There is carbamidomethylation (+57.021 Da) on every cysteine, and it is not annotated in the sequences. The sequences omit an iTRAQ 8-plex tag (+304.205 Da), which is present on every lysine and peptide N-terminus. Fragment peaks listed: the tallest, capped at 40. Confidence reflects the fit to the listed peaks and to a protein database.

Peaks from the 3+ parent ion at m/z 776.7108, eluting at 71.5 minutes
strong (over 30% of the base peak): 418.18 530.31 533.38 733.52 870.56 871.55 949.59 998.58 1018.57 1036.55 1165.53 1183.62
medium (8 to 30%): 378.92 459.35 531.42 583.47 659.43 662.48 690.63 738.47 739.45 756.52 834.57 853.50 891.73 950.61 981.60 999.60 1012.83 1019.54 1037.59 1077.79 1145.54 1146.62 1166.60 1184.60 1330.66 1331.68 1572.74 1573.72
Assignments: y3 +FHR (459.35), y4 +A (530.31), y5 +E (659.43), y6 +P (756.52), y6^2+ (378.92), y7 +N (870.56), y8 +Q (998.58), y9 +F (1145.54), y11^2+ +SF (690.63), b2 +LD (533.38), b3 +E (662.48), b4 +A (733.52), b5 +T (834.57), b6 +D (949.59), b7 +S (1036.55), b8 +F (1183.62), b9 +F (1330.66), b11 +QN (1572.74), b16^2+ (1077.79), y6-H2O (738.47), y7-NH3 (853.50), b7-H2O (1018.57), b8-H2O^2+ (583.47), y4 isotope (531.42), y7 isotope (871.55), b6 isotope (950.61), y8 isotope (999.60), b7-H2O isotope (1019.54), b7 isotope (1037.59), y9 isotope (1146.62), b8 isotope (1184.60), b9 isotope (1331.68), b11 isotope (1573.72)
Ranking:
* LDEATDSFFQNPEAFHR: firm
Precursor error: -0.8 ppm | Backbone bonds with an ion: 14 of 16 | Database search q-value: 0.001 | Precursor neutral mass: 2327.111 Da | Order taken from the database: L1-D2, F15-H16

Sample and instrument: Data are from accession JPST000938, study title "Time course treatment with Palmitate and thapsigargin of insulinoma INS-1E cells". The sample was obtained from Rattus rattus. Sample details: material: INS-1E insulinoma cells; strain: INS-1E. Digested with trypsin. Data were collected with CID fragmentation on LTQ Orbitrap Velos. Fragment m/z values are accurate only to about 0.5.